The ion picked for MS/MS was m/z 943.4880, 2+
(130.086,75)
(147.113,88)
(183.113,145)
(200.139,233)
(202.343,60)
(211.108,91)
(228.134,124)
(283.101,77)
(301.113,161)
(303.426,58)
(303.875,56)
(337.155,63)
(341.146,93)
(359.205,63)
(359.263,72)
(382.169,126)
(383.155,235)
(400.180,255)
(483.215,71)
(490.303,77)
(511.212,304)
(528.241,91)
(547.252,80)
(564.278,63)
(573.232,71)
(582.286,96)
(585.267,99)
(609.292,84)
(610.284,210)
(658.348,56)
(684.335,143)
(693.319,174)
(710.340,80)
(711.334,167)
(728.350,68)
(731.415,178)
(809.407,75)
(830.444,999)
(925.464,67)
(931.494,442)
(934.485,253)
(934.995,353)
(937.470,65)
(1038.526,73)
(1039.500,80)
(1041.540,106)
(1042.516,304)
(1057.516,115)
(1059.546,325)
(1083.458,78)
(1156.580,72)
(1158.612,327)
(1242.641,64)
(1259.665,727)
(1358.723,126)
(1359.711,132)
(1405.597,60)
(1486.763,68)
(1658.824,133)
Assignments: y1 +K 147.113 | y3 +LV 359.263 | y4 +M 490.303 | y8 830.444 | y9 +T 931.494 | y10 +Q 1059.546 | y11 +V 1158.612 | y12 +T 1259.665 | y13 +V 1358.723 | y16 +GDQ 1658.824 | b2 +QV 228.134 | b4 +GD 400.180 | b5 +Q 528.241 | b7 +VT 728.350 | y1-NH3 130.086 | y6-H2O 658.348 | y10-H2O 1041.540 | y10-NH3 1042.516 | y12-NH3 1242.641 | b2-NH3 211.108 | b4-H2O 382.169 | b4-NH3 383.155 | b5-NH3 511.212 | b6-H2O 609.292 | b6-NH3 610.284 | b7-H2O 710.340 | b7-NH3 711.334 | b8-H2O 809.407 | b9-H2O 937.470 | b10-H2O 1038.526 | b10-NH3 1039.500 | a2 200.139 | prec-H2O²⁺ 934.485 | int(GDQ) 301.113 | int(PGGE) 341.146 | int(PGGEML) 585.267
Assignment: QVGDQVTVQTPGGEMLVK, 0.99
Modified residues: none | Calculated monoisotopic mass: 1884.9615 Da | Bonds covered: 11 of 17 | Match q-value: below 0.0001 | From protein: Transcription elongation factor GreA (greA, A0ABM5LZL2) | Residues: 136-153 | Neutral mass: 1884.961 Da | Order taken from the database: Q1-V2, G3-D4, P11-E14, L16-V17

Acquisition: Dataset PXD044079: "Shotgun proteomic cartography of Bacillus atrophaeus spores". Taxon: Bacillus atrophaeus ATCC 9372. The sample: strain: ATCC 9372; material: spores; extract: SDS-PAGE single band, trypsin digest. The sample was digested using trypsin. These spectra were measured on Q Exactive HF.